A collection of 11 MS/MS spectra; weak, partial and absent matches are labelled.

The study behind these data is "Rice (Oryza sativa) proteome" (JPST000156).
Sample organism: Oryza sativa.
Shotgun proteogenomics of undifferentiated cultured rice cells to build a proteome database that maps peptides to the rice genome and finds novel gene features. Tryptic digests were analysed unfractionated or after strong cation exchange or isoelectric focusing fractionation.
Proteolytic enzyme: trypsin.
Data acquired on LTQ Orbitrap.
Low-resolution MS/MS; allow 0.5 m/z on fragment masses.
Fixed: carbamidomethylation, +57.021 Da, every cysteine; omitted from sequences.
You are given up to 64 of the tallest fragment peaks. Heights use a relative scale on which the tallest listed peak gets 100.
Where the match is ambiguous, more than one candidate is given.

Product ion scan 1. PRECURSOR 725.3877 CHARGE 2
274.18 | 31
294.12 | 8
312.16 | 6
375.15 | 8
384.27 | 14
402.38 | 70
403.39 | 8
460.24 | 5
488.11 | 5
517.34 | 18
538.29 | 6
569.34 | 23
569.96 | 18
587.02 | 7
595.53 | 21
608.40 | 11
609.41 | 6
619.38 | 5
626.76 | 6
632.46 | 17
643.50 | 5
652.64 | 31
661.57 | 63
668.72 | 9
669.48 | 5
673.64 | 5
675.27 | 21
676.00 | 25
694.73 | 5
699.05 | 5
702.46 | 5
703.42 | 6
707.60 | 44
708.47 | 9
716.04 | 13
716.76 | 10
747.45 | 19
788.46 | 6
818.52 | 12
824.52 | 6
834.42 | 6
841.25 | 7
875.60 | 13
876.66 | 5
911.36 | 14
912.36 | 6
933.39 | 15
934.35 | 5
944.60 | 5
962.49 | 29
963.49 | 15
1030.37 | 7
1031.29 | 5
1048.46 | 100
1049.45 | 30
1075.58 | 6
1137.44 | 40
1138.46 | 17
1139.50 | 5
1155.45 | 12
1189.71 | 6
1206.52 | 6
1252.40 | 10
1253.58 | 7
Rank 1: LFNLSKDDDVRK (high, 99%)
PTMs: none
Calculated mass: 1448.7623 Da
Error: -1.0 ppm
Protein match: 40S ribosomal protein S6 (Os07g0622100, Q8LH97)
Peak identities:
274.18 | 31 = ?
294.12 | 8 = ?
312.16 | 6 = ?
375.15 | 8 = b_3
384.27 | 14 = y_3-H2O
402.38 | 70 = y_3
403.39 | 8 = y_3 isotope
460.24 | 5 = a_4
488.11 | 5 = ?
517.34 | 18 = y_4
538.29 | 6 = y_9^2+
569.34 | 23 = ?
569.96 | 18 = ?
587.02 | 7 = ?
595.53 | 21 = y_10^2+
608.40 | 11 = ?
609.41 | 6 = ?
619.38 | 5 = ?
626.76 | 6 = ?
632.46 | 17 = y_5
643.50 | 5 = ?
652.64 | 31 = b_11^2+
661.57 | 63 = ?
668.72 | 9 = ?
669.48 | 5 = ?
673.64 | 5 = ?
675.27 | 21 = ?
676.00 | 25 = ?
694.73 | 5 = ?
699.05 | 5 = ?
702.46 | 5 = ?
703.42 | 6 = b_6
707.60 | 44 = ?
708.47 | 9 = ?
716.04 | 13 = ?
716.76 | 10 = prec-H2O^2+
747.45 | 19 = y_6
788.46 | 6 = ?
818.52 | 12 = b_7
824.52 | 6 = ?
834.42 | 6 = ?
841.25 | 7 = ?
875.60 | 13 = y_7
876.66 | 5 = y_7 isotope
911.36 | 14 = ?
912.36 | 6 = ?
933.39 | 15 = b_8
934.35 | 5 = b_8 isotope
944.60 | 5 = y_8-H2O
962.49 | 29 = y_8
963.49 | 15 = y_8 isotope
1030.37 | 7 = ?
1031.29 | 5 = ?
1048.46 | 100 = b_9
1049.45 | 30 = b_9 isotope
1075.58 | 6 = y_9
1137.44 | 40 = ?
1138.46 | 17 = ?
1139.50 | 5 = ?
1155.45 | 12 = ?
1189.71 | 6 = y_10
1206.52 | 6 = ?
1252.40 | 10 = ?
1253.58 | 7 = ?

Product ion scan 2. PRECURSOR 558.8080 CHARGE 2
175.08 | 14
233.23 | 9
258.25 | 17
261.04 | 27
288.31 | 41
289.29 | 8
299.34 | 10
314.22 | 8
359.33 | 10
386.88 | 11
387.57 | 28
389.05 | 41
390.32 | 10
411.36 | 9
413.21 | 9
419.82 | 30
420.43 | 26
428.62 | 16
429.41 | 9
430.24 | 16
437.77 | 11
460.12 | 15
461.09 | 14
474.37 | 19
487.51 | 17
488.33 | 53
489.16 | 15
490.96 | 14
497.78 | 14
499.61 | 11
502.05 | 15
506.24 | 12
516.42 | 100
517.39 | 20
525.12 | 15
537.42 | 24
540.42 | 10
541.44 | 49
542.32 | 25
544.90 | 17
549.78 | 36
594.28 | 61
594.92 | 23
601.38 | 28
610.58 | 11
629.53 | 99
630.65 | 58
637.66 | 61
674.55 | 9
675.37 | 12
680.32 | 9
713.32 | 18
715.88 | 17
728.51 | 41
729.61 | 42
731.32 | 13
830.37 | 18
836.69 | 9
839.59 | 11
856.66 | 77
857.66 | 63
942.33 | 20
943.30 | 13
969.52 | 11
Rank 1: MEQVLEVLR (high, 99%)
PTMs: none
Calculated mass: 1115.6009 Da
Error: +0.5 ppm
Protein match: Os01g0276500 protein (Os01g0276500, A0A8J8XTG4)
Peak identities:
175.08 | 14 = y_1
233.23 | 9 = a_2
258.25 | 17 = ?
261.04 | 27 = ?
288.31 | 41 = y_2
289.29 | 8 = ?
299.34 | 10 = ?
314.22 | 8 = ?
359.33 | 10 = ?
386.88 | 11 = ?
387.57 | 28 = ?
389.05 | 41 = ?
390.32 | 10 = ?
411.36 | 9 = ?
413.21 | 9 = ?
419.82 | 30 = ?
420.43 | 26 = ?
428.62 | 16 = ?
429.41 | 9 = ?
430.24 | 16 = ?
437.77 | 11 = ?
460.12 | 15 = ?
461.09 | 14 = ?
474.37 | 19 = ?
487.51 | 17 = ?
488.33 | 53 = b_4
489.16 | 15 = b_4 isotope
490.96 | 14 = ?
497.78 | 14 = ?
499.61 | 11 = ?
502.05 | 15 = ?
506.24 | 12 = ?
516.42 | 100 = y_4
517.39 | 20 = y_4 isotope
525.12 | 15 = ?
537.42 | 24 = ?
540.42 | 10 = ?
541.44 | 49 = ?
542.32 | 25 = ?
544.90 | 17 = ?
549.78 | 36 = prec-H2O^2+
594.28 | 61 = ?
594.92 | 23 = ?
601.38 | 28 = b_5
610.58 | 11 = ?
629.53 | 99 = y_5
630.65 | 58 = ?
637.66 | 61 = ?
674.55 | 9 = ?
675.37 | 12 = ?
680.32 | 9 = ?
713.32 | 18 = ?
715.88 | 17 = ?
728.51 | 41 = y_6
729.61 | 42 = ?
731.32 | 13 = ?
830.37 | 18 = ?
836.69 | 9 = ?
839.59 | 11 = y_7-NH3
856.66 | 77 = y_7
857.66 | 63 = ?
942.33 | 20 = ?
943.30 | 13 = ?
969.52 | 11 = ?

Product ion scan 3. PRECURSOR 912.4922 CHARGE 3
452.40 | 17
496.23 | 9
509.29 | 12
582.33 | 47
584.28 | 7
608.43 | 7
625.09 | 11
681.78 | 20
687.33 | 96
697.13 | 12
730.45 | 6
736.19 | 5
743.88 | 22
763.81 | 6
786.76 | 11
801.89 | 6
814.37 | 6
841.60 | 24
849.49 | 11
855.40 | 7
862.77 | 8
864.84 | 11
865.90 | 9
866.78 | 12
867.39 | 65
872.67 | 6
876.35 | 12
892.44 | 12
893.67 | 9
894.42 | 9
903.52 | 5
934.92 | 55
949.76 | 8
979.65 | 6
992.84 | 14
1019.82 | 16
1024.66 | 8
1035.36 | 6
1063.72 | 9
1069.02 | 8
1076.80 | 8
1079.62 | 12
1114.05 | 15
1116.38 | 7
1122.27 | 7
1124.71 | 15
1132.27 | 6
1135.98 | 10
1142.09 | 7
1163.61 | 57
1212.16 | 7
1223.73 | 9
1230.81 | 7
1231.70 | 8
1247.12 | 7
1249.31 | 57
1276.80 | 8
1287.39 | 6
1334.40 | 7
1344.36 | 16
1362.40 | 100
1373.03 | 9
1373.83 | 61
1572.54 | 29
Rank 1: ELLVELGLPDGLLPLPSLEEVGYNR (high, 99%)
PTMs: none
Calculated mass: 2734.4793 Da
Error: -9.0 ppm
Peak identities:
452.40 | 17 = y_3
496.23 | 9 = ?
509.29 | 12 = y_4
582.33 | 47 = y_10^2+
584.28 | 7 = b_5
608.43 | 7 = y_5
625.09 | 11 = ?
681.78 | 20 = b_13^2+
687.33 | 96 = y_12^2+
697.13 | 12 = ?
730.45 | 6 = b_14^2+
736.19 | 5 = ?
743.88 | 22 = y_13^2+
763.81 | 6 = ?
786.76 | 11 = ?
801.89 | 6 = ?
814.37 | 6 = ?
841.60 | 24 = ?
849.49 | 11 = b_8-H2O or y_7-NH3
855.40 | 7 = ?
862.77 | 8 = ?
864.84 | 11 = ?
865.90 | 9 = ?
866.78 | 12 = ?
867.39 | 65 = b_8
872.67 | 6 = ?
876.35 | 12 = ?
892.44 | 12 = ?
893.67 | 9 = ?
894.42 | 9 = ?
903.52 | 5 = ?
934.92 | 55 = y_17^2+
949.76 | 8 = ?
979.65 | 6 = y_8
992.84 | 14 = ?
1019.82 | 16 = ?
1024.66 | 8 = ?
1035.36 | 6 = ?
1063.72 | 9 = ?
1069.02 | 8 = ?
1076.80 | 8 = y_20^2+
1079.62 | 12 = b_10
1114.05 | 15 = b_21^2+
1116.38 | 7 = ?
1122.27 | 7 = ?
1124.71 | 15 = ?
1132.27 | 6 = y_21-H2O^2+
1135.98 | 10 = ?
1142.09 | 7 = ?
1163.61 | 57 = y_10
1212.16 | 7 = ?
1223.73 | 9 = ?
1230.81 | 7 = ?
1231.70 | 8 = b_12-H2O
1247.12 | 7 = y_23^2+
1249.31 | 57 = ?
1276.80 | 8 = y_11
1287.39 | 6 = ?
1334.40 | 7 = ?
1344.36 | 16 = ?
1362.40 | 100 = ?
1373.03 | 9 = ?
1373.83 | 61 = y_12
1572.54 | 29 = ?

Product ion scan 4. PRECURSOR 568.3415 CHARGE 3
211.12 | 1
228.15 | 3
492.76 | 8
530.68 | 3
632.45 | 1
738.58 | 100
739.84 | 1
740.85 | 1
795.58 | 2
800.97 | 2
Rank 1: INPDIQLLHALLGSAK (low, 60%); or something unlisted (low, 40%)
Peak identities:
211.12 | 1 = ?
228.15 | 3 = b_2
492.76 | 8 = y_14^3+
530.68 | 3 = y_15^3+
632.45 | 1 = ?
738.58 | 100 = y_14^2+
739.84 | 1 = ?
740.85 | 1 = ?
795.58 | 2 = y_15^2+
800.97 | 2 = ?

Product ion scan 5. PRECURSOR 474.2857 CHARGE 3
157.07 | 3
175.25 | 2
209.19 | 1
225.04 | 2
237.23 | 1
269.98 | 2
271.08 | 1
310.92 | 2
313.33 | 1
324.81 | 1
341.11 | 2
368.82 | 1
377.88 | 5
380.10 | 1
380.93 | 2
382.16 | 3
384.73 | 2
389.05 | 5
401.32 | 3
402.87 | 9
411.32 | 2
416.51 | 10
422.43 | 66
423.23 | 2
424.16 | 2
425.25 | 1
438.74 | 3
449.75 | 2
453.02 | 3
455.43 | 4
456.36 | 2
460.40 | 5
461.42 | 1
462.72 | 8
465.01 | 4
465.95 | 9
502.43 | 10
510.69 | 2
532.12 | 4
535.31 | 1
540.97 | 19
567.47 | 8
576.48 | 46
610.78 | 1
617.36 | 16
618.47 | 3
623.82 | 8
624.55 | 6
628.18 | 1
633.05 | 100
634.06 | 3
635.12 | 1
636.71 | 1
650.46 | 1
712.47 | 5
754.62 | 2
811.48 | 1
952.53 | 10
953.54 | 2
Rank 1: GVLAKPTHDTIIR (high, 99%)
PTMs: none
Calculated mass: 1419.8198 Da
Error: +10.9 ppm
Peak identities:
157.07 | 3 = ?
175.25 | 2 = y_1
209.19 | 1 = ?
225.04 | 2 = ?
237.23 | 1 = ?
269.98 | 2 = ?
271.08 | 1 = ?
310.92 | 2 = ?
313.33 | 1 = ?
324.81 | 1 = ?
341.11 | 2 = ?
368.82 | 1 = ?
377.88 | 5 = y_6^2+
380.10 | 1 = ?
380.93 | 2 = ?
382.16 | 3 = ?
384.73 | 2 = ?
389.05 | 5 = ?
401.32 | 3 = y_3
402.87 | 9 = b_8^2+
411.32 | 2 = ?
416.51 | 10 = b_12^3+ or y_11-H2O^3+
422.43 | 66 = y_11^3+
423.23 | 2 = ?
424.16 | 2 = ?
425.25 | 1 = ?
438.74 | 3 = ?
449.75 | 2 = ?
453.02 | 3 = ?
455.43 | 4 = y_12^3+
456.36 | 2 = ?
460.40 | 5 = b_9^2+
461.42 | 1 = ?
462.72 | 8 = ?
465.01 | 4 = ?
465.95 | 9 = ?
502.43 | 10 = y_4
510.69 | 2 = ?
532.12 | 4 = ?
535.31 | 1 = ?
540.97 | 19 = y_9^2+
567.47 | 8 = b_11^2+ or y_10-H2O^2+
576.48 | 46 = y_10^2+
610.78 | 1 = ?
617.36 | 16 = y_5
618.47 | 3 = y_5 isotope
623.82 | 8 = b_12^2+
624.55 | 6 = ?
628.18 | 1 = ?
633.05 | 100 = y_11^2+
634.06 | 3 = ?
635.12 | 1 = ?
636.71 | 1 = ?
650.46 | 1 = ?
712.47 | 5 = ?
754.62 | 2 = ?
811.48 | 1 = ?
952.53 | 10 = y_8
953.54 | 2 = y_8 isotope

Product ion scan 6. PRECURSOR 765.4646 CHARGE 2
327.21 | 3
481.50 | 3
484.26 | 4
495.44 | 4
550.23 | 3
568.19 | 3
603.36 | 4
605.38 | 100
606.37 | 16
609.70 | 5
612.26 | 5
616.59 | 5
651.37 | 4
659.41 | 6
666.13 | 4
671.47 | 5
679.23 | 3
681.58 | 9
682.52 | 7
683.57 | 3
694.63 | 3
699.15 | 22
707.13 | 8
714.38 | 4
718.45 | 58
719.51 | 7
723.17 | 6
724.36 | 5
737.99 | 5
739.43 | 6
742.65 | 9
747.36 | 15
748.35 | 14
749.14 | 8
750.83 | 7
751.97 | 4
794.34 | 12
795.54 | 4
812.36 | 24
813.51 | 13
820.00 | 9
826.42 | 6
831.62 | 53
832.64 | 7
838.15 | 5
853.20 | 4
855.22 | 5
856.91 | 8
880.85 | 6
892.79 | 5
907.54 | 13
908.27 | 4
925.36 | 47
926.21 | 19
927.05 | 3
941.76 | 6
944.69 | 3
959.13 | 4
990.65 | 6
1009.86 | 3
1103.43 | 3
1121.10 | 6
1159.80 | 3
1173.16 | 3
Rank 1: LVASGASLLLPSVFR (fairly high, 90%)
PTMs: none
Calculated mass: 1528.8977 Da
Error: +11.1 ppm
Protein match: Expressed protein (LOC_Os12g27090, Q2QRM2)
Peak identities:
327.21 | 3 = ?
481.50 | 3 = ?
484.26 | 4 = ?
495.44 | 4 = ?
550.23 | 3 = ?
568.19 | 3 = b_7-H2O
603.36 | 4 = ?
605.38 | 100 = y_5
606.37 | 16 = y_5 isotope
609.70 | 5 = ?
612.26 | 5 = ?
616.59 | 5 = ?
651.37 | 4 = ?
659.41 | 6 = ?
666.13 | 4 = ?
671.47 | 5 = ?
679.23 | 3 = ?
681.58 | 9 = ?
682.52 | 7 = ?
683.57 | 3 = ?
694.63 | 3 = ?
699.15 | 22 = b_8
707.13 | 8 = ?
714.38 | 4 = ?
718.45 | 58 = y_6
719.51 | 7 = y_6 isotope
723.17 | 6 = ?
724.36 | 5 = ?
737.99 | 5 = ?
739.43 | 6 = ?
742.65 | 9 = ?
747.36 | 15 = ?
748.35 | 14 = ?
749.14 | 8 = ?
750.83 | 7 = ?
751.97 | 4 = ?
794.34 | 12 = b_9-H2O
795.54 | 4 = b_9-H2O isotope
812.36 | 24 = b_9
813.51 | 13 = b_9 isotope
820.00 | 9 = ?
826.42 | 6 = ?
831.62 | 53 = y_7
832.64 | 7 = y_7 isotope
838.15 | 5 = ?
853.20 | 4 = ?
855.22 | 5 = ?
856.91 | 8 = ?
880.85 | 6 = ?
892.79 | 5 = ?
907.54 | 13 = b_10-H2O
908.27 | 4 = ?
925.36 | 47 = b_10
926.21 | 19 = b_10 isotope
927.05 | 3 = ?
941.76 | 6 = ?
944.69 | 3 = y_8
959.13 | 4 = ?
990.65 | 6 = ?
1009.86 | 3 = ?
1103.43 | 3 = ?
1121.10 | 6 = ?
1159.80 | 3 = ?
1173.16 | 3 = ?

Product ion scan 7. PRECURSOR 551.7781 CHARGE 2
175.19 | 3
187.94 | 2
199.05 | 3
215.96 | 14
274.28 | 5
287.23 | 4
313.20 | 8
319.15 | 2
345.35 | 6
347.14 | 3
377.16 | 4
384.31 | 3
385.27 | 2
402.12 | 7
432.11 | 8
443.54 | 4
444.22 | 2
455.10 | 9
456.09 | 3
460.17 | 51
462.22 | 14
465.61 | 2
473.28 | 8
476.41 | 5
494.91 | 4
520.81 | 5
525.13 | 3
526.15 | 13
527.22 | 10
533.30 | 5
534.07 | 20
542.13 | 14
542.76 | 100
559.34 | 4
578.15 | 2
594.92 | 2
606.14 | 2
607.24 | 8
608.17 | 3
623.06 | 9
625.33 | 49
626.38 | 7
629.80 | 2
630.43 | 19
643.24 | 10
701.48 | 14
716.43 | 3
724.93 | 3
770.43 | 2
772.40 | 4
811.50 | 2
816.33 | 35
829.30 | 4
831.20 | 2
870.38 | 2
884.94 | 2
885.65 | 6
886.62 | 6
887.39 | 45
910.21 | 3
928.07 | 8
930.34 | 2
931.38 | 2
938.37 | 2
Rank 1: NTADAAVDAVR (high, 99%)
PTMs: none
Calculated mass: 1101.5415 Da
Error: +0.2 ppm
Peak identities:
175.19 | 3 = y_1
187.94 | 2 = a_2
199.05 | 3 = b_2-NH3
215.96 | 14 = b_2
274.28 | 5 = y_2
287.23 | 4 = b_3
313.20 | 8 = ?
319.15 | 2 = ?
345.35 | 6 = y_3
347.14 | 3 = ?
377.16 | 4 = ?
384.31 | 3 = ?
385.27 | 2 = ?
402.12 | 7 = b_4
432.11 | 8 = ?
443.54 | 4 = ?
444.22 | 2 = ?
455.10 | 9 = b_5-H2O
456.09 | 3 = ?
460.17 | 51 = y_4
462.22 | 14 = ?
465.61 | 2 = ?
473.28 | 8 = b_5
476.41 | 5 = ?
494.91 | 4 = ?
520.81 | 5 = ?
525.13 | 3 = ?
526.15 | 13 = b_6-H2O
527.22 | 10 = ?
533.30 | 5 = ?
534.07 | 20 = ?
542.13 | 14 = ?
542.76 | 100 = prec-H2O^2+
559.34 | 4 = y_5
578.15 | 2 = ?
594.92 | 2 = ?
606.14 | 2 = ?
607.24 | 8 = ?
608.17 | 3 = ?
623.06 | 9 = ?
625.33 | 49 = b_7-H2O
626.38 | 7 = b_7-H2O isotope
629.80 | 2 = ?
630.43 | 19 = y_6
643.24 | 10 = b_7
701.48 | 14 = y_7
716.43 | 3 = ?
724.93 | 3 = ?
770.43 | 2 = ?
772.40 | 4 = ?
811.50 | 2 = ?
816.33 | 35 = y_8
829.30 | 4 = b_9
831.20 | 2 = ?
870.38 | 2 = y_9-NH3
884.94 | 2 = ?
885.65 | 6 = ?
886.62 | 6 = ?
887.39 | 45 = y_9
910.21 | 3 = ?
928.07 | 8 = ?
930.34 | 2 = ?
931.38 | 2 = ?
938.37 | 2 = ?

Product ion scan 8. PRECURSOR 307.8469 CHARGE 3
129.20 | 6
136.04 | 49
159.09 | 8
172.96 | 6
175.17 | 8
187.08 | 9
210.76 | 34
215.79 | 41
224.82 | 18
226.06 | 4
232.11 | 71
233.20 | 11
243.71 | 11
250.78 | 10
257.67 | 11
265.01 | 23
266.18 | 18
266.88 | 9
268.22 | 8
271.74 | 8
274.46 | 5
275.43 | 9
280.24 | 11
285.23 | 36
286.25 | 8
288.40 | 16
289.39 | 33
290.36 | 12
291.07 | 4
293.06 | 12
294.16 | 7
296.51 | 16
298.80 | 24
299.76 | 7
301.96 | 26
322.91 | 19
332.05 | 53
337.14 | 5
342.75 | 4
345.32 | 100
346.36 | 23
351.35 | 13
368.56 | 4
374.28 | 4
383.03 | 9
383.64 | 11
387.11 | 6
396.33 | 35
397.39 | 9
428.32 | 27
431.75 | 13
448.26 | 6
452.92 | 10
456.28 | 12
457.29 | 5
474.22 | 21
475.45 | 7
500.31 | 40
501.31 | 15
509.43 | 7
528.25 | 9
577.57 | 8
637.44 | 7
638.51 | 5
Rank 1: RKYELGR (high, 99%)
PTMs: none
Calculated mass: 920.5192 Da
Error: -0.4 ppm
Peak identities:
129.20 | 6 = a_1
136.04 | 49 = imm Y
159.09 | 8 = ?
172.96 | 6 = ?
175.17 | 8 = y_1
187.08 | 9 = ?
210.76 | 34 = ?
215.79 | 41 = ?
224.82 | 18 = b_3^2+
226.06 | 4 = ?
232.11 | 71 = y_2
233.20 | 11 = ?
243.71 | 11 = ?
250.78 | 10 = ?
257.67 | 11 = ?
265.01 | 23 = ?
266.18 | 18 = ?
266.88 | 9 = ?
268.22 | 8 = b_2-NH3
271.74 | 8 = ?
274.46 | 5 = ?
275.43 | 9 = ?
280.24 | 11 = ?
285.23 | 36 = b_2
286.25 | 8 = ?
288.40 | 16 = ?
289.39 | 33 = b_4^2+
290.36 | 12 = ?
291.07 | 4 = ?
293.06 | 12 = ?
294.16 | 7 = ?
296.51 | 16 = ?
298.80 | 24 = ?
299.76 | 7 = ?
301.96 | 26 = prec-H2O^3+
322.91 | 19 = ?
332.05 | 53 = ?
337.14 | 5 = ?
342.75 | 4 = ?
345.32 | 100 = y_3
346.36 | 23 = ?
351.35 | 13 = ?
368.56 | 4 = ?
374.28 | 4 = ?
383.03 | 9 = ?
383.64 | 11 = ?
387.11 | 6 = ?
396.33 | 35 = ?
397.39 | 9 = ?
428.32 | 27 = ?
431.75 | 13 = ?
448.26 | 6 = b_3
452.92 | 10 = ?
456.28 | 12 = ?
457.29 | 5 = ?
474.22 | 21 = y_4
475.45 | 7 = ?
500.31 | 40 = ?
501.31 | 15 = ?
509.43 | 7 = ?
528.25 | 9 = ?
577.57 | 8 = ?
637.44 | 7 = y_5
638.51 | 5 = ?

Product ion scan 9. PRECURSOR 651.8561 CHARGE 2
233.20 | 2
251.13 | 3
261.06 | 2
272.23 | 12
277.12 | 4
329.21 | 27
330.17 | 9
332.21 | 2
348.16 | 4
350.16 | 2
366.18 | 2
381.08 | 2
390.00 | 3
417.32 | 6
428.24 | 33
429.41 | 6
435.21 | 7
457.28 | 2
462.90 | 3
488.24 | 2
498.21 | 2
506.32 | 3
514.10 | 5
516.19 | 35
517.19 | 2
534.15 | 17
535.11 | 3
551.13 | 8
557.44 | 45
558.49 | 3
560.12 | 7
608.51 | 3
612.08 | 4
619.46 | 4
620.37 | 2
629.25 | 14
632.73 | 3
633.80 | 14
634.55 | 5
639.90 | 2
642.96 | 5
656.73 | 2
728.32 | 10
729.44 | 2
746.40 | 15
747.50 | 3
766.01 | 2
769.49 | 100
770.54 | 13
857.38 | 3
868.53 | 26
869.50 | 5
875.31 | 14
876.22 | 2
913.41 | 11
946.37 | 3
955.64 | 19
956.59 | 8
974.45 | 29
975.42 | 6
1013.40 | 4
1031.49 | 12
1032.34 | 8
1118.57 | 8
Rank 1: SPYSVIVEVGPR (high, 99%)
PTMs: none
Calculated mass: 1301.6980 Da
Error: -0.2 ppm
Protein match: phosphoribosylformylglycinamidine synthase (B1099D03.28, Q5N8R3)
Peak identities:
233.20 | 2 = ?
251.13 | 3 = ?
261.06 | 2 = ?
272.23 | 12 = y_2
277.12 | 4 = ?
329.21 | 27 = y_3
330.17 | 9 = ?
332.21 | 2 = ?
348.16 | 4 = b_3
350.16 | 2 = ?
366.18 | 2 = ?
381.08 | 2 = ?
390.00 | 3 = ?
417.32 | 6 = b_4-H2O
428.24 | 33 = y_4
429.41 | 6 = y_4 isotope
435.21 | 7 = b_4
457.28 | 2 = ?
462.90 | 3 = ?
488.24 | 2 = ?
498.21 | 2 = ?
506.32 | 3 = a_5
514.10 | 5 = ?
516.19 | 35 = b_5-H2O
517.19 | 2 = ?
534.15 | 17 = b_5
535.11 | 3 = b_5 isotope
551.13 | 8 = ?
557.44 | 45 = y_5
558.49 | 3 = y_5 isotope
560.12 | 7 = ?
608.51 | 3 = y_11^2+
612.08 | 4 = ?
619.46 | 4 = ?
620.37 | 2 = ?
629.25 | 14 = b_6-H2O
632.73 | 3 = ?
633.80 | 14 = ?
634.55 | 5 = ?
639.90 | 2 = ?
642.96 | 5 = prec-H2O^2+
656.73 | 2 = ?
728.32 | 10 = b_7-H2O
729.44 | 2 = b_7-H2O isotope
746.40 | 15 = b_7
747.50 | 3 = b_7 isotope
766.01 | 2 = ?
769.49 | 100 = y_7
770.54 | 13 = y_7 isotope
857.38 | 3 = b_8-H2O
868.53 | 26 = y_8
869.50 | 5 = y_8 isotope
875.31 | 14 = b_8
876.22 | 2 = b_8 isotope
913.41 | 11 = ?
946.37 | 3 = ?
955.64 | 19 = y_9
956.59 | 8 = y_9 isotope
974.45 | 29 = b_9
975.42 | 6 = b_9 isotope
1013.40 | 4 = ?
1031.49 | 12 = b_10
1032.34 | 8 = b_10 isotope
1118.57 | 8 = y_10

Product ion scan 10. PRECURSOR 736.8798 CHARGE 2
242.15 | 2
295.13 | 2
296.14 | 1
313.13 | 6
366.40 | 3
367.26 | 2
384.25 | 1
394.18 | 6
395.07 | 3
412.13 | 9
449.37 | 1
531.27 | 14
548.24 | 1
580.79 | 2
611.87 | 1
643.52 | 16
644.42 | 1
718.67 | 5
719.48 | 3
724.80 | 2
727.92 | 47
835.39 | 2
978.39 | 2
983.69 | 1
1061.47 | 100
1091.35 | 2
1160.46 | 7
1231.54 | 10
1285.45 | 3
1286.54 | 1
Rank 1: QLAVPEGTEVSGASK (fairly high, 90%)
PTMs: none
Calculated mass: 1471.7518 Da
Error: -4.6 ppm
Protein match: Acyl carrier protein (Os08g0549300, A3BVI2)
Peak identities:
242.15 | 2 = ?
295.13 | 2 = b_3-H2O
296.14 | 1 = ?
313.13 | 6 = b_3
366.40 | 3 = ?
367.26 | 2 = ?
384.25 | 1 = ?
394.18 | 6 = b_4-H2O
395.07 | 3 = ?
412.13 | 9 = b_4
449.37 | 1 = ?
531.27 | 14 = y_6-NH3 or y_11^2+
548.24 | 1 = y_6
580.79 | 2 = ?
611.87 | 1 = ?
643.52 | 16 = ?
644.42 | 1 = ?
718.67 | 5 = ?
719.48 | 3 = ?
724.80 | 2 = ?
727.92 | 47 = prec-H2O^2+
835.39 | 2 = y_9
978.39 | 2 = ?
983.69 | 1 = ?
1061.47 | 100 = y_11
1091.35 | 2 = ?
1160.46 | 7 = y_12
1231.54 | 10 = y_13
1285.45 | 3 = ?
1286.54 | 1 = ?

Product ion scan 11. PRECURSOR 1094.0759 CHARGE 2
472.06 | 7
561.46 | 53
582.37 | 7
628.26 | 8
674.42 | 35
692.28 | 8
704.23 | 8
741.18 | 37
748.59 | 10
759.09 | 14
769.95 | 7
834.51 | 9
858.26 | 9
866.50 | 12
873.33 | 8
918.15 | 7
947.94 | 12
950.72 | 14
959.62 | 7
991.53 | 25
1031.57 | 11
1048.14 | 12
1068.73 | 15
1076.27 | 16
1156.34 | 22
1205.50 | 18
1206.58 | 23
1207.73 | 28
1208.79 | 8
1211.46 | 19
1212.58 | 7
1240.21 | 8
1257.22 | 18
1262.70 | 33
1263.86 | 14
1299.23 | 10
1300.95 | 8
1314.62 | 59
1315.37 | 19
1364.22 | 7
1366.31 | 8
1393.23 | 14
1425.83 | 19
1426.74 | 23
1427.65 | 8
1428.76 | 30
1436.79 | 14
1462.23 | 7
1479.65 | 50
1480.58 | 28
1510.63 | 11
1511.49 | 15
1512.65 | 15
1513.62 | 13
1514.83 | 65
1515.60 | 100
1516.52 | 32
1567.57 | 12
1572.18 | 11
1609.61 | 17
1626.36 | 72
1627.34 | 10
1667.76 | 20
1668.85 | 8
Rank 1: (+42.01)-SATAVSSLNPDAPLFIPAAFR (fairly high, 90%)
PTMs: acetylation on the N-terminus
Calculated mass: 2186.1372 Da
Error: +0.0 ppm
Peak identities:
472.06 | 7 = b_5
561.46 | 53 = y_5
582.37 | 7 = ?
628.26 | 8 = b_7-H2O
674.42 | 35 = y_6
692.28 | 8 = ?
704.23 | 8 = ?
741.18 | 37 = b_8-H2O
748.59 | 10 = ?
759.09 | 14 = b_8
769.95 | 7 = ?
834.51 | 9 = ?
858.26 | 9 = ?
866.50 | 12 = ?
873.33 | 8 = b_9
918.15 | 7 = ?
947.94 | 12 = ?
950.72 | 14 = ?
959.62 | 7 = ?
991.53 | 25 = ?
1031.57 | 11 = y_9
1048.14 | 12 = ?
1068.73 | 15 = ?
1076.27 | 16 = ?
1156.34 | 22 = b_12
1205.50 | 18 = ?
1206.58 | 23 = ?
1207.73 | 28 = ?
1208.79 | 8 = ?
1211.46 | 19 = ?
1212.58 | 7 = ?
1240.21 | 8 = ?
1257.22 | 18 = ?
1262.70 | 33 = ?
1263.86 | 14 = ?
1299.23 | 10 = ?
1300.95 | 8 = ?
1314.62 | 59 = y_12
1315.37 | 19 = ?
1364.22 | 7 = ?
1366.31 | 8 = ?
1393.23 | 14 = ?
1425.83 | 19 = ?
1426.74 | 23 = ?
1427.65 | 8 = ?
1428.76 | 30 = y_13
1436.79 | 14 = ?
1462.23 | 7 = ?
1479.65 | 50 = ?
1480.58 | 28 = ?
1510.63 | 11 = ?
1511.49 | 15 = ?
1512.65 | 15 = ?
1513.62 | 13 = ?
1514.83 | 65 = ?
1515.60 | 100 = ?
1516.52 | 32 = ?
1567.57 | 12 = ?
1572.18 | 11 = ?
1609.61 | 17 = ?
1626.36 | 72 = ?
1627.34 | 10 = ?
1667.76 | 20 = ?
1668.85 | 8 = ?